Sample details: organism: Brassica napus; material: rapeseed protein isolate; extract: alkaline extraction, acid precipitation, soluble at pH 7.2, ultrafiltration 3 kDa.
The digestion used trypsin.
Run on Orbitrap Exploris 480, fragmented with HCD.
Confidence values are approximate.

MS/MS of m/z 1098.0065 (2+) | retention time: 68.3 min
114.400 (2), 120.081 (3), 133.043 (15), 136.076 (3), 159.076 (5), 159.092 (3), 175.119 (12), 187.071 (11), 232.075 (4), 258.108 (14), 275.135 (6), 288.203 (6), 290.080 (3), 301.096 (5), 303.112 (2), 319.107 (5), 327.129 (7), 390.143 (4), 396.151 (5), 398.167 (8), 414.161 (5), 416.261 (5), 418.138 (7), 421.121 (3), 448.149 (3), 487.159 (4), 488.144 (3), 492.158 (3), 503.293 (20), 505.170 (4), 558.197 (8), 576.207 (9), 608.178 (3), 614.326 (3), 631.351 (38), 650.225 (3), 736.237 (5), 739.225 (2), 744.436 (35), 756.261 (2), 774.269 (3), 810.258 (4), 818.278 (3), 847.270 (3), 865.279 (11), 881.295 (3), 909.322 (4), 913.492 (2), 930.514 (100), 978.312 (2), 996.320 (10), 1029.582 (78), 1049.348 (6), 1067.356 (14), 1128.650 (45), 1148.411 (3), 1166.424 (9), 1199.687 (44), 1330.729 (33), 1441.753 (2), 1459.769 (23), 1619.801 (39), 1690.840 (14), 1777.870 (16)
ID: DAAC[Carbamidomethyl]SAC[Carbamidomethyl]EMAVVWIQSQLR (very high)
Precursor mass error: +0.7 ppm
Bonds covered: 17 of 18
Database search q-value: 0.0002
Order not fixed by the main ion series: D1-A2
Peak annotations: 175.12 = y1; 288.20 = y2; 416.26 = y3; 503.29 = y4; 631.35 = y5; 744.44 = y6; 930.51 = y7; 1029.58 = y8; 1128.65 = y9; 1199.69 = y10; 1330.73 = y11; 1459.77 = y12; 1619.80 = y13; 1690.84 = y14; 1777.87 = y15; 187.07 = b2; 258.11 = b3; 418.14 = b4; 505.17 = b5; 576.21 = b6; 736.24 = b7; 865.28 = b8; 996.32 = b9; 1067.36 = b10; 1166.42 = b11; 614.33 = y5-NH3; 913.49 = y7-NH3; 1441.75 = y12-H2O; 487.16 = b5-H2O; 558.20 = b6-H2O; 847.27 = b8-H2O; 978.31 = b9-H2O; 1049.35 = b10-H2O; 1148.41 = b11-H2O; 159.08 = a2; 390.14 = a4; 232.08 = AC[Carbamidomethyl] internal; 290.08 = C[Carbamidomethyl]E internal; 301.10 = AC[Carbamidomethyl]S-H2O internal; 303.11 = AAC[Carbamidomethyl] internal; 319.11 = AC[Carbamidomethyl]S internal; 421.12 = C[Carbamidomethyl]EM internal; 448.15 = SAC[Carbamidomethyl]E internal; 492.16 = AC[Carbamidomethyl]EM internal; 133.04 = imm. C(cam); 159.09 = imm. W